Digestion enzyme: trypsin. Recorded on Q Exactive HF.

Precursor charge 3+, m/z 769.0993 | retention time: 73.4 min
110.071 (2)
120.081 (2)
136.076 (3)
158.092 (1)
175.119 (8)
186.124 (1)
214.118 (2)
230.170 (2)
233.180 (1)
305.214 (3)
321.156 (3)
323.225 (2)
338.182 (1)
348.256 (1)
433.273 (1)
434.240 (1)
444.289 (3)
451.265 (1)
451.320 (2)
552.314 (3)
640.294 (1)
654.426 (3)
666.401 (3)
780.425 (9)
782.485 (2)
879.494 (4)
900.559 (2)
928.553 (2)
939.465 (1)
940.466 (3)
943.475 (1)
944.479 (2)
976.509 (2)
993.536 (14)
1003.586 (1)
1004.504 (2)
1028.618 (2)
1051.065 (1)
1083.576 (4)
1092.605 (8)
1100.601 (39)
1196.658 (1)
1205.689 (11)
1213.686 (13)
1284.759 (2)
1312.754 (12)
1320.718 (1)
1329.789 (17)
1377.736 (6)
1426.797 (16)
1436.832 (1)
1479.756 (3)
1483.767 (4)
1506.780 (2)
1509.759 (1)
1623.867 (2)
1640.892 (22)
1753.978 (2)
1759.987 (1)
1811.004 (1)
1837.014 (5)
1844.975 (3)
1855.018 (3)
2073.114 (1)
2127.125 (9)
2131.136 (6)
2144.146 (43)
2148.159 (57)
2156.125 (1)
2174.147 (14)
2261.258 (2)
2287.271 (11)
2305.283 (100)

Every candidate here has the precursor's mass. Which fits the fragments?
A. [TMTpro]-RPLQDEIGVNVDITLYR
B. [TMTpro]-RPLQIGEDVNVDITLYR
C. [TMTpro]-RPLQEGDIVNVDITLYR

(C)

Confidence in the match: 99%
Assignments: y1 175.119, y2 338.182, y3 451.265, y4 552.314, y6 780.425, y7 879.494, y8 993.536, y9 1092.605, y10 1205.689, y11 1320.718, y12 1377.736, y13 1506.780, y16 1844.975, b5 928.553, b7 1100.601, b8 1213.686, b9 1312.754, b10 1426.797, b12 1640.892, b13 1753.978, b14 1855.018, y1-NH3 158.092, y2-NH3 321.156, y3-NH3 434.240, y8-NH3 976.509, b3-NH3 654.426, b4-NH3 782.485, b7-NH3 1083.576, b8-NH3 1196.658, b12-NH3 1623.867, b14-H2O 1837.014, a5 900.559, a9 1284.759, prec 2305.283, int VN-CO 186.124, int VN 214.118, int PLQEGD 640.294, imm Y 136.076, intact tag 305.214